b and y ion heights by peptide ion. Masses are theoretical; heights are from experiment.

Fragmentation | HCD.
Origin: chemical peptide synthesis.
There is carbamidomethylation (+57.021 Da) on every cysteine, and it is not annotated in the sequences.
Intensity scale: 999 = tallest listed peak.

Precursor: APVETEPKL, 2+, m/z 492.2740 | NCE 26
* {132.102, 30} [y1]
* {169.097, 209} [b2]
* {260.197, 26} [y2]
* {268.166, 77} [b3]
* {357.250, 275} [y3]
* {397.208, 75} [b4]
* {408.229, 29} [y7++]
* {426.727, 47} [b8++]
* {456.755, 999} [y8++]
* {486.292, 24} [y4]
* {498.256, 23} [b5]
* {587.340, 136} [y5]
* {627.298, 134} [b6]
* {716.383, 303} [y6]
* {724.351, 33} [b7]
* {815.451, 391} [y7]
* {852.446, 29} [b8]
* {912.504, 64} [y8]

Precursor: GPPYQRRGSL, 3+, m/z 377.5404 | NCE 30
* {132.102, 5} [y1]
* {155.081, 50} [b2]
* {219.134, 3} [y2]
* {252.134, 1} [b3]
* {294.682, 2} [y5++]
* {358.712, 7} [y6++]
* {440.243, 38} [y7++]
* {488.770, 999} [y8++]
* {537.296, 12} [y9++]
* {588.358, 2} [y5]
* {716.416, 1} [y6]
* {879.480, 3} [y7]

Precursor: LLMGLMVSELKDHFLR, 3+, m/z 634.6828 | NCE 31
* {175.119, 93} [y1]
* {227.175, 445} [b2]
* {288.203, 29} [y2]
* {358.216, 13} [b3]
* {408.230, 13} [y6++]
* {415.237, 37} [b4]
* {435.271, 36} [y3]
* {464.772, 23} [y7++]
* {528.321, 22} [b5]
* {529.293, 16} [y8++]
* {572.330, 219} [y4]
* {572.809, 132} [y9++]
* {622.343, 164} [y10++]
* {659.362, 16} [b6]
* {687.357, 128} [y5]
* {687.864, 300} [y11++]
* {744.406, 96} [y12++]
* {772.916, 567} [y13++]
* {815.452, 124} [y6]
* {838.437, 999} [y14++]
* {845.462, 17} [b8]
* {894.979, 135} [y15++]
* {928.536, 88} [y7]
* {1057.579, 67} [y8]
* {1144.611, 259} [y9]
* {1243.679, 91} [y10]
* {1374.720, 44} [y11]